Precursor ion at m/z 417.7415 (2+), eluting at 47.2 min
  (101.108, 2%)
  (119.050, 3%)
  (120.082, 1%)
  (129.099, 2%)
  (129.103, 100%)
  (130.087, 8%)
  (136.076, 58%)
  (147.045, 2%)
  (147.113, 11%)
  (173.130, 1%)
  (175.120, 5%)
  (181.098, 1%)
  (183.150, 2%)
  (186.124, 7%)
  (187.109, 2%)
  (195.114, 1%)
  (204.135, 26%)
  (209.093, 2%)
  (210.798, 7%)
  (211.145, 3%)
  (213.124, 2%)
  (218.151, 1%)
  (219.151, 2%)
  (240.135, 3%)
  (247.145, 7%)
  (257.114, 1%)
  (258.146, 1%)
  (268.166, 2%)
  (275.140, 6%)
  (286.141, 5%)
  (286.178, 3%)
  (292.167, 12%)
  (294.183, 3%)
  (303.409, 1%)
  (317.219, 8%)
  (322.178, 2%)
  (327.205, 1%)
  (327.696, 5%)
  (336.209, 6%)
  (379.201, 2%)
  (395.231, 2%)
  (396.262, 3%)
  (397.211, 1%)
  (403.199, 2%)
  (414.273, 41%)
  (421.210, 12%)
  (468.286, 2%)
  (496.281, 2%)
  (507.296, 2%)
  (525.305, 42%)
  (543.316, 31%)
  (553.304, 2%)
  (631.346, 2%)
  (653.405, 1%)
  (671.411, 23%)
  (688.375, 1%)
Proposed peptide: YKEPLGK (secure, 99%)
PTMs: none
Monoisotopic mass: 833.4647 Da
Bonds covered: 6 of 6
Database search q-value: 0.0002
Protein's organism: Drosophila melanogaster
Neutral mass: 833.468 Da
Residues whose order the peaks leave open: none
Labelled peaks: [(101.108, "imm K"), (129.103, "y(1)-H2O"), (130.087, "y(1)-NH3"), (136.076, "imm Y"), (147.113, "y(1)"), (183.150, "internal PL-CO"), (186.124, "y(2)-H2O"), (187.109, "y(2)-NH3"), (204.135, "y(2)"), (211.145, "internal PL"), (240.135, "internal KE-H2O"), (258.146, "internal KE"), (268.166, "internal PLG"), (275.140, "b(2)-NH3"), (292.167, "b(2)"), (317.219, "y(3)"), (327.205, "y(6)-H2O++"), (327.696, "y(6)-NH3++"), (336.209, "y(6)++"), (396.262, "y(4)-H2O"), (397.211, "internal EPLG"), (403.199, "b(3)-H2O"), (414.273, "y(4)"), (421.210, "b(3)"), (468.286, "internal KEPL"), (525.305, "y(5)-H2O"), (543.316, "y(5)"), (631.346, "b(5)"), (653.405, "y(6)-H2O"), (671.411, "y(6)"), (688.375, "b(6)")]

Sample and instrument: The sample derives from Drosophila melanogaster. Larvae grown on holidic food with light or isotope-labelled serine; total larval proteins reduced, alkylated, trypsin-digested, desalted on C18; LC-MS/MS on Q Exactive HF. The proteins were cleaved with trypsin. The fragments were produced by HCD.